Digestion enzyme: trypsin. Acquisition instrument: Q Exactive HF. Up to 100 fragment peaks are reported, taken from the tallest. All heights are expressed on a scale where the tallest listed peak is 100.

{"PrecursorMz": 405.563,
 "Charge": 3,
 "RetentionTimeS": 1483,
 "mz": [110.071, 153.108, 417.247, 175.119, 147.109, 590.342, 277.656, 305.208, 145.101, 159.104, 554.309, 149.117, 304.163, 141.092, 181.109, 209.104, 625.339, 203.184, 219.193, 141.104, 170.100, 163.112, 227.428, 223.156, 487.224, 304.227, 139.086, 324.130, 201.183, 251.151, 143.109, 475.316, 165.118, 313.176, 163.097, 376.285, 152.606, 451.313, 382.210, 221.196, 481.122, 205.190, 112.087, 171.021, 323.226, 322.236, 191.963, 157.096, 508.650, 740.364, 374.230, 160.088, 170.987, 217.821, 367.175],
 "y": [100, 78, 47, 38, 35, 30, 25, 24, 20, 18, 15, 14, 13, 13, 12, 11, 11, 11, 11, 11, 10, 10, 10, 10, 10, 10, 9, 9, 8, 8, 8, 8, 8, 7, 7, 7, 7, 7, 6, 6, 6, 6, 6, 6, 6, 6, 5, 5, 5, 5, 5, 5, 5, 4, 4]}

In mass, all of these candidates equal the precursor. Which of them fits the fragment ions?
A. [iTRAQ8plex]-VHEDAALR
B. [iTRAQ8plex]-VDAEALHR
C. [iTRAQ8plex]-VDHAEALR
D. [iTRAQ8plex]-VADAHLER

Select D ([iTRAQ8plex]-VADAHLER). Matching the b and y ions to the spectrum gives 1 for A, 4 for B, 1 for C and 10 for D.

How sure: 99%
Peaks accounted for: y1 at 175.119 | y2 at 304.163 | y3 at 417.247 | y4 at 554.309 | y4^2 at 277.656 | y5 at 625.339 | y5^2 at 313.176 | y6 at 740.364 | b2 at 475.316 | b3 at 590.342 | a1 at 376.285 | int DAH at 324.130 | H immonium at 110.071 | R-NH3 immonium at 112.087